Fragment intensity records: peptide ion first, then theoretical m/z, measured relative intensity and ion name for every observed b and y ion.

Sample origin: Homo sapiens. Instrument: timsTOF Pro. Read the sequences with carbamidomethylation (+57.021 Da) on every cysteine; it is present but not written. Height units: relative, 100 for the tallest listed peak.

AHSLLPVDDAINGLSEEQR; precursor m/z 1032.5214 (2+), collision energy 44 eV
(296.14,95) b3
(409.22,60) b4
(522.30,76) b5
(718.42,47) b7
(833.45,58) b8
(1045.53,46) y9
(1132.60,43) b11
(1231.59,100) y11
(1445.69,21) y13

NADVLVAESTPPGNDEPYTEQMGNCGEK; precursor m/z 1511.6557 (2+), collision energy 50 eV
(513.27,100) b5
(612.34,30) b6
(664.27,44) y6
(683.37,26) b7
(795.31,56) y7
(812.41,35) b8
(899.45,33) b9
(923.37,27) y8
(1000.49,46) b10
(1097.55,41) b11
(1153.46,26) y10
(1251.62,48) b13
(1413.58,68) y12

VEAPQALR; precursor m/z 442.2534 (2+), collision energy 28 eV
(300.16,33) b3
(487.30,36) y4
(584.35,100) y5
(655.39,71) y6
(784.43,39) y7

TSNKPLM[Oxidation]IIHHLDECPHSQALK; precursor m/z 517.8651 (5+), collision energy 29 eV
(260.20,24) y2
(303.13,17) b3
(331.23,20) y3
(390.72,38) y7++
(431.22,14) b4
(451.24,25) b8++
(459.29,25) y4
(470.74,44) y8++
(528.28,38) b5
(535.26,15) y9++
(546.32,31) y5
(576.32,15) b10++
(592.77,21) y10++
(641.36,12) b6
(644.85,14) b11++
(649.31,87) y11++
(683.38,52) y6
(717.84,100) y12++
(780.44,74) y7
(786.37,61) y13++
(788.40,18) b7
(842.91,33) y14++
(899.46,28) y15++
(901.48,10) b8
(940.47,23) y8
(972.97,49) y16++
(1014.57,12) b9
(1020.49,15) b17++
(1029.52,23) y17++
(1069.51,18) y9
(1078.04,29) y18++
(1151.62,13) b10
(1184.54,9) y10
(1297.62,20) y11
(1434.68,10) y12
(1571.74,6) y13

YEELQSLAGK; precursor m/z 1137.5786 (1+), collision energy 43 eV
(388.26,13) y4
(422.16,64) b3
(475.29,61) y5
(603.35,56) y6
(663.30,54) b5
(750.33,100) b6
(845.47,34) y8
(863.41,58) b7
(934.45,32) b8

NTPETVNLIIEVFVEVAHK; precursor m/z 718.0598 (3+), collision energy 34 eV
(355.21,11) y3
(583.32,68) y5
(682.39,53) y6
(756.35,73) b7
(829.46,97) y7
(928.53,62) y8
(969.04,100) y17++
(1057.57,76) y9
(1283.74,61) y11

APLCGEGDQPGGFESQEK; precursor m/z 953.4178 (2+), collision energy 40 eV
(442.21,87) b4
(620.29,92) y5
(685.30,44) b7
(800.32,42) b8
(824.38,56) y7
(928.38,71) b9
(978.45,30) y9
(1106.51,100) y10
(1464.62,59) y14